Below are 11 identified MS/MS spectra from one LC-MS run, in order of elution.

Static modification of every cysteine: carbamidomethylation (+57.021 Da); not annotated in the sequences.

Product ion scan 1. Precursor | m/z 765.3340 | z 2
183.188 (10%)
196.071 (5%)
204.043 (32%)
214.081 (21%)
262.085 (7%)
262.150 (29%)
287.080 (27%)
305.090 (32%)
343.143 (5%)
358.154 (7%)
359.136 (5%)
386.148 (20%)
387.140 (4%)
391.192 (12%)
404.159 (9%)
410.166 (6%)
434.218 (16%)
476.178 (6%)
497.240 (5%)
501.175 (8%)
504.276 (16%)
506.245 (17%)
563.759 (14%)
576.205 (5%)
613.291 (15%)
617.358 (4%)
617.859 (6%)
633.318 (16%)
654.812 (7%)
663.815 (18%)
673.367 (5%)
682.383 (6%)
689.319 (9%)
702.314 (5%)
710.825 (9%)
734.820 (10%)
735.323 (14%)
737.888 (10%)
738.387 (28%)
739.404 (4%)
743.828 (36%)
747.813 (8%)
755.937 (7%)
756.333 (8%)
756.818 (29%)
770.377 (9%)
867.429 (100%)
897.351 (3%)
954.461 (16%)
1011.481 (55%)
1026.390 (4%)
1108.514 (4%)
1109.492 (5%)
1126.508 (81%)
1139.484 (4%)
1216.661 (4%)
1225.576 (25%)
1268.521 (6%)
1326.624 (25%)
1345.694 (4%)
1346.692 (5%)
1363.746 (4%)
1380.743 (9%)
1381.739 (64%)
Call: (carb)-CTVDGSPHELESR
Probability correct: 0.99
Cleavages seen: 11 of 12
From protein: Striatin-4 (STRN4, Q9NRL3)
Precursor neutral mass: 1528.653 Da
Peaks accounted for: 262.15 = y2; 391.19 = y3; 504.28 = y4; 633.32 = y5; 770.38 = y6; 867.43 = y7; 434.22 = y7^2; 954.46 = y8; 1011.48 = y9; 506.25 = y9^2; 1126.51 = y10; 563.76 = y10^2; 1225.58 = y11; 613.29 = y11^2; 1326.62 = y12; 663.82 = y12^2; 204.04 = b1; 305.09 = b2; 404.16 = b3; 576.21 = b5; 897.35 = b8; 1026.39 = b9; 1139.48 = b10; 1268.52 = b11; 497.24 = y9-H2O^2; 1109.49 = y10-NH3; 654.81 = y12-H2O^2; 287.08 = b2-H2O; 386.15 = b3-H2O; 501.18 = b4-H2O; 756.33 = prec-H2O^2; 756.82 = prec-NH3^2

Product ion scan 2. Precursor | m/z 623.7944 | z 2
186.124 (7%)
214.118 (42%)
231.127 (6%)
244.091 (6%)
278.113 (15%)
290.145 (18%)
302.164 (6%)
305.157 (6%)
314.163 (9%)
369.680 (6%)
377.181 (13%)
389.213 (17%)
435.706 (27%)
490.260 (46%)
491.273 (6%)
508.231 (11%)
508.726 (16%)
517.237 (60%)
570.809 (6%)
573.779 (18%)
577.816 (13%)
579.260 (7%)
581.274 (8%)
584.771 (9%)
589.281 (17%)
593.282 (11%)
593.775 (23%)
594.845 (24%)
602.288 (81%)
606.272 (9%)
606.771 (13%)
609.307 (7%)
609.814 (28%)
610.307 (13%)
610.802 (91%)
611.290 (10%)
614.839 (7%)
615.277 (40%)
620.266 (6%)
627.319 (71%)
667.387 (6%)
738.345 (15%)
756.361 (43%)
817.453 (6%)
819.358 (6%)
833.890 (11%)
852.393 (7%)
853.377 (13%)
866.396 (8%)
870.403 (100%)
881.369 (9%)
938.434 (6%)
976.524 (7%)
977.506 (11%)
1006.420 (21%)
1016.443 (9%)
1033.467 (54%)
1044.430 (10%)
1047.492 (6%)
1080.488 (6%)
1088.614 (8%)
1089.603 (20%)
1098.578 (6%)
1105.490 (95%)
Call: (carb)-GLYNEHTVDR
Probability correct: 0.99
Cleavages seen: 8 of 9
From protein: RNA demethylase ALKBH5 (ALKBH5, Q6P6C2)
Precursor neutral mass: 1245.574 Da
Peaks accounted for: 290.15 = y2; 389.21 = y3; 490.26 = y4; 627.32 = y5; 314.16 = y5^2; 756.36 = y6; 870.40 = y7; 435.71 = y7^2; 1033.47 = y8; 517.24 = y8^2; 573.78 = y9^2; 214.12 = b2; 377.18 = b3; 620.27 = b5; 609.31 = y5-H2O; 305.16 = y5-H2O^2; 738.35 = y6-H2O; 369.68 = y6-H2O^2; 852.39 = y7-H2O; 853.38 = y7-NH3; 1016.44 = y8-NH3; 508.23 = y8-H2O^2; 508.73 = y8-NH3^2; 186.12 = a2; 615.28 = prec-NH3^2; 244.09 = int NE; 278.11 = int YN

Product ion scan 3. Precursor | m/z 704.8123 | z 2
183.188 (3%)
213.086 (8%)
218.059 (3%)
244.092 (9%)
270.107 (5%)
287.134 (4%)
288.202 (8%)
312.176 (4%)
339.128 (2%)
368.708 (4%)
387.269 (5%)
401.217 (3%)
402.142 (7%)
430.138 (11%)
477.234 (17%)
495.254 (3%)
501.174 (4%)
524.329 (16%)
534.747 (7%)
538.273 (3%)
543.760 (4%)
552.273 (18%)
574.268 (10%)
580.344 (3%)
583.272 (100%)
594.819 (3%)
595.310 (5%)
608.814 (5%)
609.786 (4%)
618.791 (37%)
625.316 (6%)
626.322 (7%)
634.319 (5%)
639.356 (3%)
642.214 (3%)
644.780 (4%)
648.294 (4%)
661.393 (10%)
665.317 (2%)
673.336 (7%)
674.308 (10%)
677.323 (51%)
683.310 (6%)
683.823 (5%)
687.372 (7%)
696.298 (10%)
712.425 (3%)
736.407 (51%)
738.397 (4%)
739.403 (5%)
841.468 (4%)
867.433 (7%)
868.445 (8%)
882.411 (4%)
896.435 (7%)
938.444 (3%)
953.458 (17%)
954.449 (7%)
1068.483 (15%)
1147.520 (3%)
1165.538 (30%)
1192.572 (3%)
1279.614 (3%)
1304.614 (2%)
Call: (carb)-EAPDGCPDHVLR
Probability correct: 0.99
Cleavages seen: 10 of 11
From protein: Neurochondrin (NCDN, Q9UBB6)
Precursor neutral mass: 1407.610 Da
Peaks accounted for: 288.20 = y2; 387.27 = y3; 524.33 = y4; 639.36 = y5; 736.41 = y6; 368.71 = y6^2; 896.44 = y7; 953.46 = y8; 477.23 = y8^2; 1068.48 = y9; 534.75 = y9^2; 1165.54 = y10; 583.27 = y10^2; 618.79 = y11^2; 244.09 = b2; 1147.52 = y10-H2O; 574.27 = y10-H2O^2; 609.79 = y11-H2O^2; 696.30 = prec-NH3^2; 213.09 = int PD; 218.06 = int GC; 270.11 = int PDG; 430.14 = int PDGC; 642.21 = int PDGCPD

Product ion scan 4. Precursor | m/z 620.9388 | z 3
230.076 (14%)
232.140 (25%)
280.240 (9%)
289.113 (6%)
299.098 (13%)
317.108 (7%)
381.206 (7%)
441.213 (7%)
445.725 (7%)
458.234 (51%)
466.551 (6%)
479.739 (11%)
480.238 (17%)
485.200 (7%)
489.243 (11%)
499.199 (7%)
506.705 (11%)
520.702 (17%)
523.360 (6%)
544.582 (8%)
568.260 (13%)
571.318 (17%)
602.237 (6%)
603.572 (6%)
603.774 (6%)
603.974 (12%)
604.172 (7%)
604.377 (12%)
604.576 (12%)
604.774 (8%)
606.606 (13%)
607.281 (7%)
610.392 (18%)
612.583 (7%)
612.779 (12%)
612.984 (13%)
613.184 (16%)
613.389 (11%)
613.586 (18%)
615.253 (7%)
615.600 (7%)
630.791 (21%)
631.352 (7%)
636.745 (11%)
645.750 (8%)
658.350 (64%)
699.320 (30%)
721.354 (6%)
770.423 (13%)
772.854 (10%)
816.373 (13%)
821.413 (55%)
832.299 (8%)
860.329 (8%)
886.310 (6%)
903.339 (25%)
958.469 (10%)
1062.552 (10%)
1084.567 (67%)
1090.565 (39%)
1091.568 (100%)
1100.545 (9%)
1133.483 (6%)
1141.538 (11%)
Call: (carb)-DASFHCAAHYSLPEGR
Probability correct: 0.99
Cleavages seen: 13 of 15
From protein: Basal cell adhesion molecule (BCAM, P50895)
Precursor neutral mass: 1859.795 Da
Peaks accounted for: 232.14 = y2; 458.23 = y4; 571.32 = y5; 658.35 = y6; 821.41 = y7; 958.47 = y8; 479.74 = y8^2; 1100.55 = y10; 630.79 = y11^2; 699.32 = y12^2; 772.85 = y13^2; 816.37 = y14^2; 544.58 = y14^3; 568.26 = y15^3; 230.08 = b2; 317.11 = b3; 832.30 = b7; 903.34 = b8; 520.70 = b9^2; 602.24 = b10^2; 645.75 = b11^2; 299.10 = b3-H2O; 636.75 = b11-H2O^2; 289.11 = a3

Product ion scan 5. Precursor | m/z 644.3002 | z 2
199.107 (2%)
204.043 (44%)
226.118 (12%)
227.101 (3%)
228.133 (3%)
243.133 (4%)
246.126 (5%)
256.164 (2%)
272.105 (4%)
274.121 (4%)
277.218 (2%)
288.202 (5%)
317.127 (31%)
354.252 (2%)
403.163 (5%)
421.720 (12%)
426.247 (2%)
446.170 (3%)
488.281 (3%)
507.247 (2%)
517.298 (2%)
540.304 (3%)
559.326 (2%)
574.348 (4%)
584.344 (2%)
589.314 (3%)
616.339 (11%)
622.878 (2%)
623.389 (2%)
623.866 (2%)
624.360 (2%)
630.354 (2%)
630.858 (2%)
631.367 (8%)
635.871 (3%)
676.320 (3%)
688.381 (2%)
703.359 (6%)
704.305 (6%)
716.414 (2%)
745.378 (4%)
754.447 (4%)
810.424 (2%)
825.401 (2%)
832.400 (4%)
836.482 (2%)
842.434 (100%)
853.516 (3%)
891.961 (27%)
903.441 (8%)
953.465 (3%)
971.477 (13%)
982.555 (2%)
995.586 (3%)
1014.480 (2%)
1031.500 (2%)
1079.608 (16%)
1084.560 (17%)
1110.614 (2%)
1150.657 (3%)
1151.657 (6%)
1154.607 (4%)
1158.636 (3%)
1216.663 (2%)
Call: (carb)-CLEPEGAAELR
Probability correct: 0.99
Cleavages seen: 7 of 10
From protein: Aminopeptidase B (RNPEP, Q9H4A4)
Precursor neutral mass: 1286.586 Da
Peaks accounted for: 288.20 = y2; 488.28 = y4; 616.34 = y6; 745.38 = y7; 842.43 = y8; 421.72 = y8^2; 971.48 = y9; 1084.56 = y10; 204.04 = b1; 317.13 = b2; 446.17 = b3; 825.40 = y8-NH3; 953.47 = y9-H2O; 199.11 = int EP-CO; 227.10 = int EP; 243.13 = int LE

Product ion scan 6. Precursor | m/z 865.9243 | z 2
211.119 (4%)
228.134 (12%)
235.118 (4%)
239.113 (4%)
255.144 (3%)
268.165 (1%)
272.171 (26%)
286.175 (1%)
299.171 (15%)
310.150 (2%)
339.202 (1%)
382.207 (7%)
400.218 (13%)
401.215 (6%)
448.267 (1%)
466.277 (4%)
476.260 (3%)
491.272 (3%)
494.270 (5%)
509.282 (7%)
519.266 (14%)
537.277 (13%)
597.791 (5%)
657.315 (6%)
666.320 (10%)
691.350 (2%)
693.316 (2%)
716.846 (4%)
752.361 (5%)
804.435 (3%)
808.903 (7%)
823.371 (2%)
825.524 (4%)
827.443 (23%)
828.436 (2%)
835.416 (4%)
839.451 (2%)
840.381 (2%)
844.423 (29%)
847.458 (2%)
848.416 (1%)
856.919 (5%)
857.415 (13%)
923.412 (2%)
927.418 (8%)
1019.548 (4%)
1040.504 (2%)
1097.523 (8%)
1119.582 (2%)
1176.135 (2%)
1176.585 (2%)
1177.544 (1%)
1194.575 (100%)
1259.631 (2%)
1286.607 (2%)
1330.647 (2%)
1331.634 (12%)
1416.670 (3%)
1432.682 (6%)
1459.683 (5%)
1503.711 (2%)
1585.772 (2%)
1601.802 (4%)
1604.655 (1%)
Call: (carb)-ALATHPGISFYEEPR
Probability correct: 0.99
Cleavages seen: 12 of 14
From protein: General transcription factor 3C polypeptide 1 (GTF3C1, Q12789)
Precursor neutral mass: 1729.834 Da
Peaks accounted for: 272.17 = y2; 401.22 = y3; 693.32 = y5; 840.38 = y6; 927.42 = y7; 1040.50 = y8; 1097.52 = y9; 1194.58 = y10; 597.79 = y10^2; 1331.63 = y11; 666.32 = y11^2; 1432.68 = y12; 716.85 = y12^2; 1503.71 = y13; 752.36 = y13^2; 808.90 = y14^2; 228.13 = b2; 299.17 = b3; 400.22 = b4; 537.28 = b5; 691.35 = b7; 804.44 = b8; 1330.65 = b12; 1459.68 = b13; 255.14 = y2-NH3; 1177.54 = y10-NH3; 657.32 = y11-H2O^2; 382.21 = b4-H2O; 519.27 = b5-H2O; 509.28 = a5; 856.92 = prec-H2O^2; 857.42 = prec-NH3^2; 211.12 = int TH-CO; 235.12 = int HP; 239.11 = int TH; 268.17 = int PGI; 286.18 = int LAT; 310.15 = int ATH

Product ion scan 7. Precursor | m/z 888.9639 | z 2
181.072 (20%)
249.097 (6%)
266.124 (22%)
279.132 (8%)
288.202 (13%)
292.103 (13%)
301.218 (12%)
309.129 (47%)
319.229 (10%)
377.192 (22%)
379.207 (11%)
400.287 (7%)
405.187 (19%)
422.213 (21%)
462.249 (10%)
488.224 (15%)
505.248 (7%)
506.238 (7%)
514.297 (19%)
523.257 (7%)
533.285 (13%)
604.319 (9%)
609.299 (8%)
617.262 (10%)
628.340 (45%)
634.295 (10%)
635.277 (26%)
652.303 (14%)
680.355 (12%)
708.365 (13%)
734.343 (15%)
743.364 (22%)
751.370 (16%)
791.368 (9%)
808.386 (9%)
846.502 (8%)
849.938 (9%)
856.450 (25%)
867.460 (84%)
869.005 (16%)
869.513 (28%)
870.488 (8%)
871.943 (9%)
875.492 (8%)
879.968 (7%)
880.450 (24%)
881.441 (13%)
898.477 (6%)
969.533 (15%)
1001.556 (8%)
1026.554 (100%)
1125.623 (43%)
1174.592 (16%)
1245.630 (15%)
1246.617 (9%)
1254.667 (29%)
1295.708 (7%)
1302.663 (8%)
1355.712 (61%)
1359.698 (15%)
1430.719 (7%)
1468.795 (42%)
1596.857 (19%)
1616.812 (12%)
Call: (carb)-HQLTEVGLLDNPELR
Probability correct: 0.99
Cleavages seen: 12 of 14
From protein: F-box only protein 22 (FBXO22, Q8NEZ5)
Precursor neutral mass: 1775.913 Da
Peaks accounted for: 288.20 = y2; 514.30 = y4; 628.34 = y5; 743.36 = y6; 856.45 = y7; 969.53 = y8; 1026.55 = y9; 1125.62 = y10; 1254.67 = y11; 1355.71 = y12; 1468.80 = y13; 1596.86 = y14; 181.07 = b1; 309.13 = b2; 422.21 = b3; 523.26 = b4; 652.30 = b5; 751.37 = b6; 808.39 = b7; 292.10 = b2-NH3; 405.19 = b3-NH3; 505.25 = b4-H2O; 506.24 = b4-NH3; 634.30 = b5-H2O; 635.28 = b5-NH3; 734.34 = b6-NH3; 791.37 = b7-NH3; 880.45 = prec-NH3^2

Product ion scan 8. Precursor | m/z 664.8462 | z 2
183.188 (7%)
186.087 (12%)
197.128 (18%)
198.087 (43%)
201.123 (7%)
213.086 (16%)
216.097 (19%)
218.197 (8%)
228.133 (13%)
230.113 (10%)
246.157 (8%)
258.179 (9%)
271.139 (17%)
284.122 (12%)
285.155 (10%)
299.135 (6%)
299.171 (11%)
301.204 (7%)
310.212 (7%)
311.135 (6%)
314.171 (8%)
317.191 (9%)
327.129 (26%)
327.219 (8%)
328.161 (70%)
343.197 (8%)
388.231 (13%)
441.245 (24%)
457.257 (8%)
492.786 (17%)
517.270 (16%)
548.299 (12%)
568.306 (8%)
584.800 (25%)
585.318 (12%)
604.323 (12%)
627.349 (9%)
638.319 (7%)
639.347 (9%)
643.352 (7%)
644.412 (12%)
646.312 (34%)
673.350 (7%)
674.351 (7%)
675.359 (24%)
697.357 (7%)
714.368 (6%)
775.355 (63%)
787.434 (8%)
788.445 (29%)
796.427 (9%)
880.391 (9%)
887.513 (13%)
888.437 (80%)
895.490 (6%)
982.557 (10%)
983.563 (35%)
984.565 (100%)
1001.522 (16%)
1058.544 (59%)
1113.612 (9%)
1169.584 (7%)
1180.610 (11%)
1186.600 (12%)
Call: (carb)-VQGLLEEEAAAR
Probability correct: 0.99
Cleavages seen: 10 of 11
From protein: Sterile alpha motif domain-containing protein 1 (SAMD1, Q6SPF0)
Precursor neutral mass: 1327.678 Da
Peaks accounted for: 246.16 = y2; 317.19 = y3; 388.23 = y4; 517.27 = y5; 646.31 = y6; 775.36 = y7; 888.44 = y8; 1001.52 = y9; 1058.54 = y10; 1186.60 = y11; 271.14 = b2; 328.16 = b3; 441.25 = b4; 1169.58 = y11-NH3; 584.80 = y11-H2O^2; 311.14 = b3-NH3; 186.09 = int QG; 299.17 = int QGL

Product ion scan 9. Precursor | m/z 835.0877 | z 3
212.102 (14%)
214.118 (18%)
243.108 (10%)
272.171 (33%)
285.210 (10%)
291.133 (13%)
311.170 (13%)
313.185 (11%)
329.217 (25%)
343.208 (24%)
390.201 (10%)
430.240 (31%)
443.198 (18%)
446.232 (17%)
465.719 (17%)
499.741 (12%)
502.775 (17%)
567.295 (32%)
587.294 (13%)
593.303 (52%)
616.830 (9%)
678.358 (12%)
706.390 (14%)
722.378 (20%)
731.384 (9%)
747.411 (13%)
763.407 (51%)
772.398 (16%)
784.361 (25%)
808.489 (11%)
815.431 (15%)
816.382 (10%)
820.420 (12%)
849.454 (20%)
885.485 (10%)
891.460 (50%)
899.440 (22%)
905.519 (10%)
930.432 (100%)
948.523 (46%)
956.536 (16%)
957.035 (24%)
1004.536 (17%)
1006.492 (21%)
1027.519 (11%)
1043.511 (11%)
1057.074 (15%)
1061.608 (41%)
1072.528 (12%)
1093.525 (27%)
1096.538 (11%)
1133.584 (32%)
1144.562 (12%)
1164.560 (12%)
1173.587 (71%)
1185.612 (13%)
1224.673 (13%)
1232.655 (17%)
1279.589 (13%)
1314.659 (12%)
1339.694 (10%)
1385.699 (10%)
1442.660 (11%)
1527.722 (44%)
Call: (carb)-LGVGAATHVVIYDASDQGLYSAPR
Probability correct: 0.99
Cleavages seen: 16 of 23
From protein: 3-mercaptopyruvate sulfurtransferase (MPST, P25325)
Precursor neutral mass: 2502.241 Da
Peaks accounted for: 272.17 = y2; 343.21 = y3; 430.24 = y4; 593.30 = y5; 706.39 = y6; 763.41 = y7; 891.46 = y8; 446.23 = y8^2; 1006.49 = y9; 1093.53 = y10; 1164.56 = y11; 1279.59 = y12; 1442.66 = y13; 214.12 = b2; 313.19 = b3; 849.45 = b9; 948.52 = b10; 1061.61 = b11; 1224.67 = b12; 1339.69 = b13; 899.44 = b18^2

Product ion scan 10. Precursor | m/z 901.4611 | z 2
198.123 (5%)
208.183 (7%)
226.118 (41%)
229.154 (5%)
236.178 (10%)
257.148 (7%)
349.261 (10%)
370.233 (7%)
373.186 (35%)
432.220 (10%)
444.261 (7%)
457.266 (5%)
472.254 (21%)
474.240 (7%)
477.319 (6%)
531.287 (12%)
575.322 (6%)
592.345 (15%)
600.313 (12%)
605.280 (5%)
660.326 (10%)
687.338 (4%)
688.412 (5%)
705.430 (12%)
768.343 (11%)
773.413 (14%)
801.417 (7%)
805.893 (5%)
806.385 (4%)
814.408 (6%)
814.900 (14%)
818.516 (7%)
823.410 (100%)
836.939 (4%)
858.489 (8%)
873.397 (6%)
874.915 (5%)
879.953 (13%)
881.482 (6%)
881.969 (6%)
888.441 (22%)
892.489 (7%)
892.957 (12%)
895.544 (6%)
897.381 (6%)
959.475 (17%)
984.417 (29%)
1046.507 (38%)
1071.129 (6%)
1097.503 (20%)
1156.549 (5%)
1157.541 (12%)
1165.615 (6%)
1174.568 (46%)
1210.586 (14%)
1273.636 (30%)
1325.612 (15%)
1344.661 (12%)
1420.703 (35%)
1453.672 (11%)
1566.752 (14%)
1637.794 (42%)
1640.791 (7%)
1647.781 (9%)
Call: (carb)-LPQFVQSADLEVQER
Probability correct: 0.99
Cleavages seen: 11 of 14
From protein: AP-3 complex subunit delta-1 (AP3D1, O14617)
Precursor neutral mass: 1800.908 Da
Peaks accounted for: 432.22 = y3; 531.29 = y4; 660.33 = y5; 773.41 = y6; 888.44 = y7; 959.48 = y8; 1046.51 = y9; 1174.57 = y10; 1273.64 = y11; 1420.70 = y12; 823.41 = y14^2; 1156.55 = y10-H2O; 1157.54 = y10-NH3; 814.41 = y14-H2O^2; 814.90 = y14-NH3^2; 198.12 = int PQ-CO; 226.12 = int PQ; 373.19 = int PQF; 472.25 = int PQFV; 600.31 = int PQFVQ

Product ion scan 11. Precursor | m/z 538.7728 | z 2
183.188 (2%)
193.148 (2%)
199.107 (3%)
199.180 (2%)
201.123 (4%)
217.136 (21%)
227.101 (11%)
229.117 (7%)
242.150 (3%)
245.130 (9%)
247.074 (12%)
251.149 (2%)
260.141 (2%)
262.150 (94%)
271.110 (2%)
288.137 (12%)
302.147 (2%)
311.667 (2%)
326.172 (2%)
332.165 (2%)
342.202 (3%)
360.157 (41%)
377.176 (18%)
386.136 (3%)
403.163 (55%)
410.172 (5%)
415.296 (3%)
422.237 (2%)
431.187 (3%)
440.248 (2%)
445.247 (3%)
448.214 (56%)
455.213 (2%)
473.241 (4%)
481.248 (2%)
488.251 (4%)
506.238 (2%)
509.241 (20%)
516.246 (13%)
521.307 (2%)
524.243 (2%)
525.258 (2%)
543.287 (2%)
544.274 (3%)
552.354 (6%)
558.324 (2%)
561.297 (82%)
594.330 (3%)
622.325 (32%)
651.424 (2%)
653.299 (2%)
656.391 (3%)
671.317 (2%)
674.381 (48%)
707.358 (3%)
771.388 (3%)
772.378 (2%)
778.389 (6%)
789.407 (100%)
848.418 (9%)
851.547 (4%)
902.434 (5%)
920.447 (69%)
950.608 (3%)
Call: (carb)-LMDLLADSR
Probability correct: 0.99
Cleavages seen: 8 of 8
From protein: General vesicular transport factor p115 (USO1, O60763)
Precursor neutral mass: 1075.531 Da
Peaks accounted for: 262.15 = y2; 377.18 = y3; 448.21 = y4; 561.30 = y5; 674.38 = y6; 789.41 = y7; 920.45 = y8; 288.14 = b2; 403.16 = b3; 516.25 = b4; 902.43 = b8; 431.19 = y4-NH3; 543.29 = y5-H2O; 544.27 = y5-NH3; 772.38 = y7-NH3; 260.14 = a2; 488.25 = a4; 201.12 = int DL-CO; 229.12 = int DL; 247.07 = int MD; 342.20 = int DLL; 360.16 = int MDL; 473.24 = int MDLL

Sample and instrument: The analysed material came from Homo sapiens. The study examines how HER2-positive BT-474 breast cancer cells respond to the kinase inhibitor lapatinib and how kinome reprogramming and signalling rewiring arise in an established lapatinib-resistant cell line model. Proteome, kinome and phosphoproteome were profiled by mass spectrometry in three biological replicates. Protein cleavage by trypsin. Frag. method: HCD.